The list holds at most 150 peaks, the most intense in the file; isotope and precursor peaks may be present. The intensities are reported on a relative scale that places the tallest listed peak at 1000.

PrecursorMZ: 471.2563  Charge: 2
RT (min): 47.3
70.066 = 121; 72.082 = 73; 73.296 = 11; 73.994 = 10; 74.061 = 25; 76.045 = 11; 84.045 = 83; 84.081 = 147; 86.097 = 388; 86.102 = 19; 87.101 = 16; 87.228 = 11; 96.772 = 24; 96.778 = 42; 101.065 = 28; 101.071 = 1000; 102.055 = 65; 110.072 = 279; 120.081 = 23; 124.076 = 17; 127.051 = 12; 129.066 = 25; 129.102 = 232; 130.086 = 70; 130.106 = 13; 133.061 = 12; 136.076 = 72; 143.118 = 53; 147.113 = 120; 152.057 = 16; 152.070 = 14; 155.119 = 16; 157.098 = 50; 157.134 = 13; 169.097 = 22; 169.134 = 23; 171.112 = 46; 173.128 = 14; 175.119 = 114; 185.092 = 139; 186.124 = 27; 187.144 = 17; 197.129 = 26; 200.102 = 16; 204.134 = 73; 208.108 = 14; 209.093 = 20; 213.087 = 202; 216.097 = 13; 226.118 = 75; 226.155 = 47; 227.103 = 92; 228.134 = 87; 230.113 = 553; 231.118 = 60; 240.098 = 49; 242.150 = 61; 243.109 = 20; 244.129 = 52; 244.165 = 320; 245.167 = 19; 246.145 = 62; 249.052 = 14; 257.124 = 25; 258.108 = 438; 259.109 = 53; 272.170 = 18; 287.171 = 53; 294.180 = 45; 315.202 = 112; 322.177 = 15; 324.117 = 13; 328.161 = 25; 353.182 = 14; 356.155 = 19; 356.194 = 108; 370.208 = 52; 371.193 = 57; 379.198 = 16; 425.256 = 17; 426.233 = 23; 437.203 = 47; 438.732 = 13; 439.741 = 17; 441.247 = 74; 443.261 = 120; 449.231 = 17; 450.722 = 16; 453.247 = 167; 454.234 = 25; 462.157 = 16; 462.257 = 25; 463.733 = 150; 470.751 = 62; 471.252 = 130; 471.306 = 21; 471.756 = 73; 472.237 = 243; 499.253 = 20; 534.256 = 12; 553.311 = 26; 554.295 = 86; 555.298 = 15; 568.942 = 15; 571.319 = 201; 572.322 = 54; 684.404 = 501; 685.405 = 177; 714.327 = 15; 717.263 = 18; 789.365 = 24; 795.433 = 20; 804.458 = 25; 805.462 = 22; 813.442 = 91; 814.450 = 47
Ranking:
  (+57.02)-AEIQQAPK - likely, 80%
Neutral mass: 940.498 Da
Peak assignments: imm. P at 70.066; imm. E-18 at 84.045; imm. K-17 at 84.081; imm. L/I at 86.097; imm. L/I M+1 at 87.101; a(1) at 101.071; imm. E at 102.055; b(1) at 129.066; y(1)-18 at 129.102; y(1)-17 at 130.086; y(1)-18 M+1 at 130.106; y(1) at 147.113; AP internal at 169.097; QA internal at 200.102; y(2)-18 at 226.155; a(2) at 230.113; a(2) M+1 at 231.118; b(2)-18 at 240.098; IQ internal at 242.150; y(2) at 244.165; y(2) M+1 at 245.167; QQ internal at 257.124; b(2) at 258.108; b(2) M+1 at 259.109; y(3) at 315.202; QQA internal at 328.161; b(3)-18 at 353.182; IQQ internal at 370.208; b(3) at 371.193; y(4)-17 at 426.233; IQQA internal at 441.247; y(4) at 443.261; b(4) at 499.253; y(5)-17 at 554.295; y(5)-17 M+1 at 555.298; y(5) at 571.319; y(5) M+1 at 572.322; y(6) at 684.404; y(6) M+1 at 685.405; y(7)-18 at 795.433; y(7) at 813.442; y(7) M+1 at 814.450

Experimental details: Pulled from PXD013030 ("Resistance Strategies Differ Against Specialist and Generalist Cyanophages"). Recorded for this sample: organism: Synechococcus; treatment: cyanophage infection. Digestion was done with trypsin. MS2 spectra: HCD, acquired on Q Exactive.